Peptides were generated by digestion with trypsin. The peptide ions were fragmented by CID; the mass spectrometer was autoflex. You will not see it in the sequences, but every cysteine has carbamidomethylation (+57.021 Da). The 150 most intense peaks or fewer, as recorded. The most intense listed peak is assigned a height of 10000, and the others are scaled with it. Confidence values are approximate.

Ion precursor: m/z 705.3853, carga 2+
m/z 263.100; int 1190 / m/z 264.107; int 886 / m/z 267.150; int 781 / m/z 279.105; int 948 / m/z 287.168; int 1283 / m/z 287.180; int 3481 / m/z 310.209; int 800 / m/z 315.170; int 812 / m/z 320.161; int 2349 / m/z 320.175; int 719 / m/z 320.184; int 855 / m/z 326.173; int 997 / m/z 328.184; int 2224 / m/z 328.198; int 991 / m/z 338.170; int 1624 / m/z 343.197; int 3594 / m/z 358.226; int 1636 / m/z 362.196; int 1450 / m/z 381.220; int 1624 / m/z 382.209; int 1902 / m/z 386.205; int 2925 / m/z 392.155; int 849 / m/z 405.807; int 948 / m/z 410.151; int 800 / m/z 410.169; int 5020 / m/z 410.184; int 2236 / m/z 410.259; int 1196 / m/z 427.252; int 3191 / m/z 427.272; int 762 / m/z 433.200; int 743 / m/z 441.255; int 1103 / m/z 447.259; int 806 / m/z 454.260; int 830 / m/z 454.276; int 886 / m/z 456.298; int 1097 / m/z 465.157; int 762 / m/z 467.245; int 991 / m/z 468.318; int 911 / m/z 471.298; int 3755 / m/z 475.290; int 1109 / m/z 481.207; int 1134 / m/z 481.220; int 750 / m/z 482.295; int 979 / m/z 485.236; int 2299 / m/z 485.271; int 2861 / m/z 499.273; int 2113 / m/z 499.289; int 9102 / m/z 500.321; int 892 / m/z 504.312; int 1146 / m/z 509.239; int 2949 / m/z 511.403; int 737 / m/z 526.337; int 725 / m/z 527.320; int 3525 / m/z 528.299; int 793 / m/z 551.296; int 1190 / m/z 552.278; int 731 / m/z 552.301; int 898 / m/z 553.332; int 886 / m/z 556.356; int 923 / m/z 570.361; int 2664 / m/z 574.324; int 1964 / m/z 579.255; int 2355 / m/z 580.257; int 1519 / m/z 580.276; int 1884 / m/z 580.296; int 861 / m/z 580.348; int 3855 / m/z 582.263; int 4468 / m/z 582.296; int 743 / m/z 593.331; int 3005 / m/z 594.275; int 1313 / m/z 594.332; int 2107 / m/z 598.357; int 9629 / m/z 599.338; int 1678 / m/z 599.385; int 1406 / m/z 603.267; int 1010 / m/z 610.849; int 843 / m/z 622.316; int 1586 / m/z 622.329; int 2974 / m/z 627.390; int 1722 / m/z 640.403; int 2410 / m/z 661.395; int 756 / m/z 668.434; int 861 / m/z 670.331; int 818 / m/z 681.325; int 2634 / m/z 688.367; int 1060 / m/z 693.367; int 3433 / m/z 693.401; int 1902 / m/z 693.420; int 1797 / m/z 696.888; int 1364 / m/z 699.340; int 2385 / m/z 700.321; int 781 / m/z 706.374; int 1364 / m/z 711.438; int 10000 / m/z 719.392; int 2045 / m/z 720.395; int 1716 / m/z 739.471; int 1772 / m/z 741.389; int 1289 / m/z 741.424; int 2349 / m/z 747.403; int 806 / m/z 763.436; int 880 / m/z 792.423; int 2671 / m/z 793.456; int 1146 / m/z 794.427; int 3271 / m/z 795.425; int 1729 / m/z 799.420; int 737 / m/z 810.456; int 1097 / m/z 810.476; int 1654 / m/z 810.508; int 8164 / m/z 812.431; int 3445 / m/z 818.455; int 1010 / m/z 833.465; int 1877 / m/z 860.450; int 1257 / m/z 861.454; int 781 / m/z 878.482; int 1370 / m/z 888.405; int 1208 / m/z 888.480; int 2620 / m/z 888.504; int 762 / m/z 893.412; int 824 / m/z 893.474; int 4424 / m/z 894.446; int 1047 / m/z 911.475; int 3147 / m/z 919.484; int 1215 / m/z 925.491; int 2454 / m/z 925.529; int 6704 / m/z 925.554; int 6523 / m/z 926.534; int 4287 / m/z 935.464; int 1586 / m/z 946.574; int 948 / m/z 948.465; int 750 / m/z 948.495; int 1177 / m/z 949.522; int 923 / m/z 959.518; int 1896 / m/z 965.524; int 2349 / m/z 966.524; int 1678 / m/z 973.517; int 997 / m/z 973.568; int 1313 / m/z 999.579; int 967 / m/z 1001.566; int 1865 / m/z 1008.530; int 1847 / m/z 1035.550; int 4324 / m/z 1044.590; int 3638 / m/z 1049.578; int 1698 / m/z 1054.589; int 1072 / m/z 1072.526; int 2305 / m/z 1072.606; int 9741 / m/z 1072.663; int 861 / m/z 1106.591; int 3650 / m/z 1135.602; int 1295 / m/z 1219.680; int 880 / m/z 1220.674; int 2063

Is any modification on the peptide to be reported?
No reportable modification.

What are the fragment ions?
338.170 y3 +FAT, 485.236 y4 +F, 699.340 y6 +VD, 812.431 y7 +L, 911.475 y8 +V, 343.197 b4, 499.289 b6 +GV, 598.357 b7 +V, 711.438 b8 +L, 810.508 b9 +V, 925.529 b10 +D, 1072.606 b11 +F, 1219.680 b12 +F, 320.161 y3-H2O, 582.263 y5-H2O, 681.325 y6-H2O, 893.474 y8-H2O, 1049.578 y10-H2O, 382.209 b5-H2O, 580.348 b7-H2O, 693.420 b8-H2O, 1054.589 b11-H2O, 570.361 a7, 328.184 int(LVD), 410.169 int(DFF), 427.252 int(VLVD), 481.207 int(DFFA), 509.239 int(VDFF), 926.534 b10+i

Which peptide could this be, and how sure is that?
AIASGVVLVDFFAT
Confidence: 0.99
Competing matches: none in contention

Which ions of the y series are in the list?
y3, y4, y6, y7 and y8.

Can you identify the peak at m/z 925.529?
m/z 925.529 represents b10, namely the first 10 residues (AIASGVVLVD), charge 1+.

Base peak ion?
Peak m/z 711.438 -> b8: the first 8 residues (AIASGVVL), charge 1+.

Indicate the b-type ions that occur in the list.
b4, b6, b7, b8, b9, b10, b11 and b12.